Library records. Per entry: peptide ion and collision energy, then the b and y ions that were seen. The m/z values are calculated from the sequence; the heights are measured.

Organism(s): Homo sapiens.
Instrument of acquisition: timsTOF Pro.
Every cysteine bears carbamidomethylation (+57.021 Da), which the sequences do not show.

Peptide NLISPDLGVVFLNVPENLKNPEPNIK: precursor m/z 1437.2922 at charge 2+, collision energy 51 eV
• 341.218  58 "b3"
• 428.250  98 "b4"
• 471.293  54 "y4"
• 600.335  9 "y5"
• 697.388  100 "y6"
• 753.414  20 "b7"
• 810.436  45 "b8"
• 811.431  44 "y7"
• 939.526  29 "y8"
• 1008.572  9 "b10"
• 1052.610  79 "y9"
• 1268.725  22 "b12"
• 1392.748  22 "y12"
• 1578.889  42 "b15"

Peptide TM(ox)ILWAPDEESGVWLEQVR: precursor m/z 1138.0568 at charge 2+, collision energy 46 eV
• 249.090  36 "b2"
• 362.174  76 "b3"
• 402.246  31 "y3"
• 475.258  100 "b4"
• 531.289  46 "y4"
• 644.373  12 "y5"
• 661.338  65 "b5"
• 732.375  83 "b6"
• 830.452  37 "y6"
• 929.520  20 "y7"
• 944.455  28 "b8"
• 986.542  18 "y8"
• 1073.497  5 "b9"
• 1073.574  5 "y9"
• 1202.616  6 "y10"
• 1543.739  15 "y13"
• 1614.776  40 "y14"

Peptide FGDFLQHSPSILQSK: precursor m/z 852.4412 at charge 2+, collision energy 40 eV
• 234.145  74 "y2"
• 320.124  65 "b3"
• 362.203  93 "y3"
• 467.193  61 "b4"
• 475.287  62 "y4"
• 580.277  89 "b5"
• 588.372  36 "y5"
• 675.404  27 "y6"
• 708.335  53 "b6"
• 772.456  36 "y7"
• 845.394  100 "b7"
• 859.488  46 "y8"
• 932.426  43 "b8"
• 996.547  52 "y9"
• 1116.511  67 "b10"
• 1124.606  23 "y10"
• 1229.595  38 "b11"
• 1237.690  31 "y11"
• 1342.679  12 "b12"

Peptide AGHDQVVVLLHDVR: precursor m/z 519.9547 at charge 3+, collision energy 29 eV
• 263.640  48 "y4++"
• 266.125  45 "b3"
• 274.187  71 "y2"
• 320.182  51 "y5++"
• 354.177  33 "b7++"
• 381.152  20 "b4"
• 389.214  36 "y3"
• 426.259  23 "y7++"
• 509.210  49 "b5"
• 525.327  35 "y9++"
• 526.273  68 "y4"
• 608.279  44 "b6"
• 639.357  100 "y5"
• 642.838  30 "b12++"
• 646.870  16 "y11++"
• 707.347  65 "b7"
• 752.441  52 "y6"
• 806.416  31 "b8"
• 851.510  23 "y7"
• 919.500  13 "b9"
• 950.578  16 "y8"
• 1032.584  5 "b10"
• 1049.647  13 "y9"

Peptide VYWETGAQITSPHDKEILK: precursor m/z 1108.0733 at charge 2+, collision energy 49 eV
• 260.197  82 "y2"
• 373.281  52 "y3"
• 449.218  11 "b3"
• 502.324  37 "y4"
• 630.419  68 "y5"
• 679.309  100 "b5"
• 736.330  63 "b6"
• 745.445  79 "y6"
• 807.367  53 "b7"
• 935.426  48 "b8"
• 979.557  40 "y8"
• 1048.510  92 "b9"
• 1066.589  64 "y9"
• 1149.557  13 "b10"
• 1167.637  67 "y10"
• 1479.817  75 "y13"

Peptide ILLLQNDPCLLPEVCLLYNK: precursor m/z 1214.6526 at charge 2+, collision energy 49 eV
• 340.259  100 "b3"
• 424.219  43 "y3"
• 453.344  75 "b4"
• 537.303  60 "y4"
• 581.402  68 "b5"
• 650.387  14 "y5"
• 695.445  42 "b6"
• 810.418  82 "y6"
• 810.472  65 "b7"
• 1038.529  22 "y8"
• 1067.555  66 "b9"
• 1135.582  91 "y9"
• 1180.639  43 "b10"
• 1248.666  31 "y10"
• 1293.724  22 "b11"
• 1361.750  48 "y11"
• 1519.819  10 "b13"
• 1521.780  52 "y12"